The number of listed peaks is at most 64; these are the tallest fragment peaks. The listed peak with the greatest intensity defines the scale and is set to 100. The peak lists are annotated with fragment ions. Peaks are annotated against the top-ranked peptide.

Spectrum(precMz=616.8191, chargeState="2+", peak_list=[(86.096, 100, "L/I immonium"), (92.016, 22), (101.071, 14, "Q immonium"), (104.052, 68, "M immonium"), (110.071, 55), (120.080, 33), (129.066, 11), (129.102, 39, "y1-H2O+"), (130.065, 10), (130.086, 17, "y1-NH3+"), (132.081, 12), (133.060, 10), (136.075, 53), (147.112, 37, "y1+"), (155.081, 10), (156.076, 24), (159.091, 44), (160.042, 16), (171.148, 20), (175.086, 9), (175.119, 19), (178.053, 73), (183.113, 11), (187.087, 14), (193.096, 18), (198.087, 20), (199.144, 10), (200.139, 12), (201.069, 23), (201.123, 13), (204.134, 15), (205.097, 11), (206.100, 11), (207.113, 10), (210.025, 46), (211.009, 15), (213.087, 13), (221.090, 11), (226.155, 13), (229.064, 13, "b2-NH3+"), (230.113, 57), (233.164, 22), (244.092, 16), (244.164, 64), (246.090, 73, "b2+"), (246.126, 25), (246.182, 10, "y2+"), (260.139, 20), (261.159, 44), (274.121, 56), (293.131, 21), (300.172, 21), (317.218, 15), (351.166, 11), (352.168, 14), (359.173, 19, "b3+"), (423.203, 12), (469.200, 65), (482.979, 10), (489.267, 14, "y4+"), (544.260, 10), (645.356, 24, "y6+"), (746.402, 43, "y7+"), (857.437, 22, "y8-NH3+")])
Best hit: MNLQTGVNEVK
Match confidence: secure, 99%
Chemical formula: C51H89N15O18S
Precursor mass error: +0.5 ppm
Intensity explained: 30%
Bonds covered: 7 of 10
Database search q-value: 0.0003
Source protein: Nucleotide exchange factor SIL1 (Sil1, Q9EPK6)
Observed mass: 1231.624 Da
Residues the ladder does not order: M1-N2, G6-V7, N8-E9

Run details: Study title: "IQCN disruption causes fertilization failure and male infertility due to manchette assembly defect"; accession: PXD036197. The specimen is from Mus musculus. Recorded for this sample: strain: C57BL/6J; material: testis; time: 8 weeks of age; extract: calmodulin immunoprecipitation eluate. Enzyme used for proteolysis: trypsin. Data were collected on Q Exactive HF. Fragment peaks have been charge-reduced to 1+ wherever their charge could be determined.